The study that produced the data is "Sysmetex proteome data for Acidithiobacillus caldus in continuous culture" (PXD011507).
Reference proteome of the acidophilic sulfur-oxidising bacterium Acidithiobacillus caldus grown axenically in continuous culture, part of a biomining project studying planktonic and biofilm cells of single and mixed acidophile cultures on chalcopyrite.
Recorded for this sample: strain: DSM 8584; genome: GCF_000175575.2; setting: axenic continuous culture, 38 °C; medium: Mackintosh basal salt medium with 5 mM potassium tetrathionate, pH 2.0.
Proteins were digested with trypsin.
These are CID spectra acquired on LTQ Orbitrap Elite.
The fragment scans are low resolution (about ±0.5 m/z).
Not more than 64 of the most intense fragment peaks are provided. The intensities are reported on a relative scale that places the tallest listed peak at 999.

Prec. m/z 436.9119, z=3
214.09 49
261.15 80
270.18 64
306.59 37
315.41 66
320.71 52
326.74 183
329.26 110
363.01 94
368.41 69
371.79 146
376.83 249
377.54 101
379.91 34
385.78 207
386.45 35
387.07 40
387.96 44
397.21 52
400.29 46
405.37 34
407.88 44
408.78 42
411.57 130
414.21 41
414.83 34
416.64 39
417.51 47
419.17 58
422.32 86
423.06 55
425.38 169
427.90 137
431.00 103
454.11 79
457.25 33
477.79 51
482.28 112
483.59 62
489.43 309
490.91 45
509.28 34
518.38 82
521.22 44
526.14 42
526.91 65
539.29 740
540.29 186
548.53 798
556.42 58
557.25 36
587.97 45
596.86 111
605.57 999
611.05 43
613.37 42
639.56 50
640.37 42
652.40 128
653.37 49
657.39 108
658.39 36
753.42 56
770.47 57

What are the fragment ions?
482.28 y4, 539.29 y5, 652.40 y6, 326.74 y6^2, 753.42 y7, 490.91 y9^2, 548.53 y10^2, 605.57 y11^2, 214.09 b2, 457.25 b4, 556.42 b5, 657.39 b6, 770.47 b7, 385.78 b7^2, 376.83 b7-H2O^2, 329.26 b3 or b6^2, 431.00 parent-H2O^3, 540.29 y5 13C, 653.37 y6 13C, 658.39 b6 13C

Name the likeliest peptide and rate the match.
VNDKVTLGATYK [0.99]

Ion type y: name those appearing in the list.
y4, y5, y6, y7, y9, y10 and y11.